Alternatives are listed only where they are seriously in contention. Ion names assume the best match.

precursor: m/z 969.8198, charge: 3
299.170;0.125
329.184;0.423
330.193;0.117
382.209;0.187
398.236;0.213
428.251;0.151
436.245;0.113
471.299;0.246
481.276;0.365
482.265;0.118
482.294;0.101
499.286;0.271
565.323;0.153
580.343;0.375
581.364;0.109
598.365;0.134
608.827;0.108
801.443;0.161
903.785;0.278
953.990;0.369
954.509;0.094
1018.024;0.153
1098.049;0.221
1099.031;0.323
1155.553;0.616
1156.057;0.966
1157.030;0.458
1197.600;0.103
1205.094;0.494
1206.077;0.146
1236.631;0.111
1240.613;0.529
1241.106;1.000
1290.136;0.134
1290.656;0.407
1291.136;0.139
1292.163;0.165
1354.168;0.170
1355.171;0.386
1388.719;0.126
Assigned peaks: 299.17 internal NLA, 329.18 b_4, 428.25 b_5, 481.28 b_6-H2O, 499.29 b_6, 580.34 b_7-H2O, 598.37 b_7, 608.83 y_12++, 801.44 y_7, 953.99 y_19++, 954.51 y_9-NH3, 1018.02 y_20++, 1098.05 y_21++, 1155.55 y_22++, 1156.06 y_22++ isotope, 1205.09 y_23++, 1240.61 y_24++, 1241.11 y_24++ isotope, 1290.14 b_26++, 1354.17 y_27++, 1388.72 y_14
Sequence: TVGAVAVDC(+57.02)QGNLAYATSTGGIVNKMPGR (strong)
PTMs: carbamidomethylation on C9
Mass error: -0.1 ppm
Bonds covered: 12 of 28
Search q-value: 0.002
Peptide ends: one end was not made by the enzyme
Order not shown by the fragments: T1-V2, G3-A4, G11-Y15, A16-T17, S18-I22, V23-M26, P27-R29

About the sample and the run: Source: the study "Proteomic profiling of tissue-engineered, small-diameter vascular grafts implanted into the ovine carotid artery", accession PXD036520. Organism: Ovis aries. Proteomic profiling of biodegradable small-diameter tissue-engineered vascular grafts explanted from the sheep carotid artery after long-term implantation, to find molecular signatures of graft remodelling or failure. Grafts are compared with intact contralateral carotid arteries from the same animals. The protease here was trypsin. Instrument | timsTOF Pro.